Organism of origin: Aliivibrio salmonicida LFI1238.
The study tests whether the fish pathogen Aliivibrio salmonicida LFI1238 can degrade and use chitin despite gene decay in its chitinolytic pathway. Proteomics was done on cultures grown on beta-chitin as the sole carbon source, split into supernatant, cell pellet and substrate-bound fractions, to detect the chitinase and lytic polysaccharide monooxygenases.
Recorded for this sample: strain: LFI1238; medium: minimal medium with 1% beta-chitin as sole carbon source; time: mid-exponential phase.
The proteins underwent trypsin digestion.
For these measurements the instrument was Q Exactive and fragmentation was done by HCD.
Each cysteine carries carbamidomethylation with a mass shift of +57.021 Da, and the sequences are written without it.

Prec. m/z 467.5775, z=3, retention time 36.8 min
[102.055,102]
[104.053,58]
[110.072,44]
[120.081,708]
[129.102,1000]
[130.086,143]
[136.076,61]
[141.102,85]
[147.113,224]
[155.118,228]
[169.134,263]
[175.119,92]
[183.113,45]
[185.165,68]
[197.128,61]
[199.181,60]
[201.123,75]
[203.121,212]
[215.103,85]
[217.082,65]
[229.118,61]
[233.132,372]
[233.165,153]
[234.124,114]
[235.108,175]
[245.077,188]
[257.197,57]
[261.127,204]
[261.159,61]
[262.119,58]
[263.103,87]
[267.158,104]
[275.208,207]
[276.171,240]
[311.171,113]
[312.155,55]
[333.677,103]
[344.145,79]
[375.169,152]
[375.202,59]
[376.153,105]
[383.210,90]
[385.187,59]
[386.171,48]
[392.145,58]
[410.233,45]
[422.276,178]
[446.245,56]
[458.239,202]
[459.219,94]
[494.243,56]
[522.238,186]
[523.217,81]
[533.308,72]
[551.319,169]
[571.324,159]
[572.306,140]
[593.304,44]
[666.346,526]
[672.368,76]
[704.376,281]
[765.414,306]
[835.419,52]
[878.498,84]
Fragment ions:
* 147.11 = y1+
* 275.21 = y2+
* 422.28 = y3+
* 551.32 = y4+
* 666.35 = y5+
* 333.68 = y5++
* 765.41 = y6+
* 383.21 = y6++
* 878.50 = y7+
* 261.13 = b2+
* 376.15 = b3+
* 523.22 = b4+
* 129.10 = y1-H2O+
* 130.09 = y1-NH3+
* 257.20 = y2-H2O+
* 533.31 = y4-H2O+
* 267.16 = y4-H2O++
* 197.13 = b2-CH4SO+
* 312.16 = b3-CH4SO+
* 572.31 = b5-CH4SO+
* 233.13 = a2+
* 446.25 = p-CH4SO+++
* 344.15 = internal-VDE
* 392.15 = internal-DEF
* 102.06 = immonium E
* 104.05 = immonium M
* 120.08 = immonium F
Possible identities:
1) M(+15.99)IN(+0.98)FLVDEFKK: 80%
2) M(+15.99)INFLVDEFKK selected as M+1: 15%
The 1 Da shift has two readings: isotope or deamidation.
Protein: Chaperone protein DnaK (dnaK, B6EKA1) | Residues: 235-245 | Neutral mass: 1399.711 Da